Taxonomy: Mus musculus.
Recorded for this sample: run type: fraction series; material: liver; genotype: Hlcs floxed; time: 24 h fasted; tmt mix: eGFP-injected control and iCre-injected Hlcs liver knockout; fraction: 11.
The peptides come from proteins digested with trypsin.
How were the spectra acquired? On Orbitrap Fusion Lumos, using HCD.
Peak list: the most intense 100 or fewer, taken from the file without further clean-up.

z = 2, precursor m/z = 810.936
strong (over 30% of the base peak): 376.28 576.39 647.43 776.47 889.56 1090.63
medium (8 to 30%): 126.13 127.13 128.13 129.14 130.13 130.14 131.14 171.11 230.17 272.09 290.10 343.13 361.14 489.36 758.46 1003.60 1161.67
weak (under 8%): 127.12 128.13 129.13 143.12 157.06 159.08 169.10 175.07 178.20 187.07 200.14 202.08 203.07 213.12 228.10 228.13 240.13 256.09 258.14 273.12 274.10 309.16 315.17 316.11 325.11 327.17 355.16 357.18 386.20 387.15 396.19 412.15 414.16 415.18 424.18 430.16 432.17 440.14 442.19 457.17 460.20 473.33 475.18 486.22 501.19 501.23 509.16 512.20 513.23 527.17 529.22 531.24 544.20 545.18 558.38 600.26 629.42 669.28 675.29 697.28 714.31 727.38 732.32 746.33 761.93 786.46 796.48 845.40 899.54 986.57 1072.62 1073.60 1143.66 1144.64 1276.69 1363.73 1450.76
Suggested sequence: VASSDASNIEASIK(tmt)
Confidence in the match: confident
PTMs: a TMT 6/10/11-plex tag on K14
Calculated monoisotopic mass: 1619.8569 Da
Bond coverage: 12 of 13
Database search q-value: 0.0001
Fragment annotation: 776.47 y5, 647.43 y4, 376.28 y1, 576.39 y3, 889.56 y6, 1090.63 y8, 489.36 y2, 1003.60 y7, 758.46 y5-H2O, 230.17 whole tag, 361.14 ASSD internal, 129.14 reporter ion, 126.13 reporter ion, 171.11 b2, 1161.67 y9, 130.13 reporter ion, 130.14 reporter ion, 290.10 SSD internal, 127.13 reporter ion, 131.14 reporter ion, 272.09 SSD-H2O internal, 128.13 reporter ion, 143.12 a2, 274.10 SDA internal, 128.13 reporter ion, 1276.69 y10, 127.12 reporter ion, 442.19 b5-H2O, 129.13 reporter ion, 460.20 b5, 240.13 b3-H2O, 258.14 b3, 986.57 y7-NH3, 1450.76 y12, 202.08 SN internal, 513.23 b6-H2O, 159.08 AS internal, 256.09 SDA-H2O internal, 1072.62 y8-H2O, 1073.60 y8-NH3, 157.06 SS-H2O internal, 1363.73 y11, 327.17 b4-H2O, 315.17 SNI internal, 629.42 y4-H2O, 600.26 b7-H2O, 203.07 SD internal, 531.24 b6, 732.32 b8, 845.40 b9, 187.07 DA internal, 228.13 NI internal, 175.07 SS internal, 200.14 NI-CO internal, 273.12 ASN internal, 357.18 NIE internal, 558.38 y3-H2O, 386.20 ASNI internal, 714.31 b8-H2O, 1143.66 y9-H2O, 1144.64 y9-NH3